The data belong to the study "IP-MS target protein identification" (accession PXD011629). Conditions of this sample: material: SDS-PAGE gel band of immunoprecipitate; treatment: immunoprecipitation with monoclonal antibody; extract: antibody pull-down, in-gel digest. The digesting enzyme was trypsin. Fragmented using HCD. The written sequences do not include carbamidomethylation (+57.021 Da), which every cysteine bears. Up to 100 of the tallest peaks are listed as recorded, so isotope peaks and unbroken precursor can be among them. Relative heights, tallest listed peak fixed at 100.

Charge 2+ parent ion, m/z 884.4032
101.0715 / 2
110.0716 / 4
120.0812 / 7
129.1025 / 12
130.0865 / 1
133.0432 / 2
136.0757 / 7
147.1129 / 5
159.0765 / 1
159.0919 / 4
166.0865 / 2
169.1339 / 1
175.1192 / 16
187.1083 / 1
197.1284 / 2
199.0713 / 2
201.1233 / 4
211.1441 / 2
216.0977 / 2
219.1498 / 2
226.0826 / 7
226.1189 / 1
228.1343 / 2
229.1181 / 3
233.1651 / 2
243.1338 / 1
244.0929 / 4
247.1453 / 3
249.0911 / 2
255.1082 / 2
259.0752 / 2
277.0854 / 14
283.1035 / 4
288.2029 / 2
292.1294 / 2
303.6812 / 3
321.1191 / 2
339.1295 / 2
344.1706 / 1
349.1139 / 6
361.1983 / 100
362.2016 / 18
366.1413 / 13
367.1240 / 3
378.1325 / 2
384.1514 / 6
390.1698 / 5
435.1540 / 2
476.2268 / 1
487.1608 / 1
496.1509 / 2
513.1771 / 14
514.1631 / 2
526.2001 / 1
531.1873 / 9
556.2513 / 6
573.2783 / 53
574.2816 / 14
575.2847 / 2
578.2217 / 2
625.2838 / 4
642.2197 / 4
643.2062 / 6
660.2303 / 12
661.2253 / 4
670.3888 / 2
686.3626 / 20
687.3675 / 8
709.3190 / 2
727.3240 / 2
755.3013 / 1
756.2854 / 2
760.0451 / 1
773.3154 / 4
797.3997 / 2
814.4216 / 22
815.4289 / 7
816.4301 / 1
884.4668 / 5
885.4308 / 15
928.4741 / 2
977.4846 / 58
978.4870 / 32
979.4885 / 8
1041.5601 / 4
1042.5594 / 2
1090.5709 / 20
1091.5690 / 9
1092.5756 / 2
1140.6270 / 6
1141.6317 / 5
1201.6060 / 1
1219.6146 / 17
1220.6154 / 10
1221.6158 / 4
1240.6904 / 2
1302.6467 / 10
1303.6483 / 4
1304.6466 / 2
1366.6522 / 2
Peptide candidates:
* ENGTM(ox)EIYQLPDWR (near certain, 99%)
Theoretical neutral mass: 1766.7934 Da | Intensity explained: 76% | Bonds covered: 11 of 13 | Measured neutral mass: 1766.792 Da | Order not shown by the fragments: E1-N2, G3-T4
Marked peaks:
* 175.1192 = y1
* 361.1983 = y2
* 476.2268 = y3
* 573.2783 = y4
* 686.3626 = y5
* 814.4216 = y6
* 977.4846 = y7
* 1090.5709 = y8
* 1219.6146 = y9
* 1366.6522 = y10
* 244.0929 = b2
* 344.1706 = y2-NH3
* 556.2513 = y4-NH3
* 797.3997 = y6-NH3
* 1201.6060 = y9-H2O
* 1302.6467 = y10-CH4SO
* 226.0826 = b2-H2O
* 283.1035 = b3-H2O
* 384.1514 = b4-H2O
* 531.1873 = b5-H2O
* 660.2303 = b6-H2O
* 727.3240 = b7-CH4SO
* 773.3154 = b7-H2O
* 216.0977 = a2
* 159.0765 = int GT
* 211.1441 = int LP
* 243.1338 = int EI
* 249.0911 = int TM(ox)
* 259.0752 = int M(ox)E-H2O
* 277.0854 = int M(ox)E
* 292.1294 = int YQ
* 378.1325 = int TM(ox)E
* 390.1698 = int M(ox)EI
* 435.1540 = int GTM(ox)E
* 101.0715 = immonium Q
* 136.0757 = immonium Y
* 159.0919 = immonium W
* 362.2016 = y2 13C
* 574.2816 = y4 13C
* 575.2847 = y4 13C2
* 687.3675 = y5 13C
* 815.4289 = y6 13C
* 816.4301 = y6 13C2
* 978.4870 = y7 13C
* 979.4885 = y7 13C2
* 1091.5690 = y8 13C
* 1092.5756 = y8 13C2
* 1220.6154 = y9 13C
* 1221.6158 = y9 13C2
* 1303.6483 = y10-CH4SO 13C
* 1304.6466 = y10-CH4SO 13C2